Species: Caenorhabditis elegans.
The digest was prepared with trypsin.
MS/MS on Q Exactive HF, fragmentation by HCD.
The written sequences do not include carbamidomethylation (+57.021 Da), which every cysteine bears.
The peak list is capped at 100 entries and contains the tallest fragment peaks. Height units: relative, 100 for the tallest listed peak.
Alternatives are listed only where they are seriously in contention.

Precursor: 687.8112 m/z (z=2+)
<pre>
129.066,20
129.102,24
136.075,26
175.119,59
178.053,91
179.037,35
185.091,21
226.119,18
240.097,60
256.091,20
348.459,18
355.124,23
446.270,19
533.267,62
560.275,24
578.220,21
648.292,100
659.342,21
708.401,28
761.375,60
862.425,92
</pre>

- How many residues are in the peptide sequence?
  Its length is 12 residues.

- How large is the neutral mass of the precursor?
  1373.608 Da. Working: subtract the proton mass 1.00728 from the m/z, then multiply by 2.

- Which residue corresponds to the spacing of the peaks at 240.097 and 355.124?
  The difference is 115.027, which corresponds to aspartate (D), residue mass 115.027.

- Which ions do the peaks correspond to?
  175.119 y1+, 240.097 b2+, 355.124 b3+, 533.267 y4+, 648.292 y5+, 761.375 y6+, 862.425 y7+

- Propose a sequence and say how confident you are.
  (-17.03)-QQDGTTLDQTER, probability 99%

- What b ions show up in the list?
  b2 and b3.

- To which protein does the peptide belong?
  Single-stranded DNA-binding protein, mitochondrial (mtss-1, P34496), residues 91 to 102.

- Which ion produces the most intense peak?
  The ion at m/z 648.292 is y5+, corresponding to the last 5 residues (DQTER), charge 1+.

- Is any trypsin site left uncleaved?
  The peptide contains none.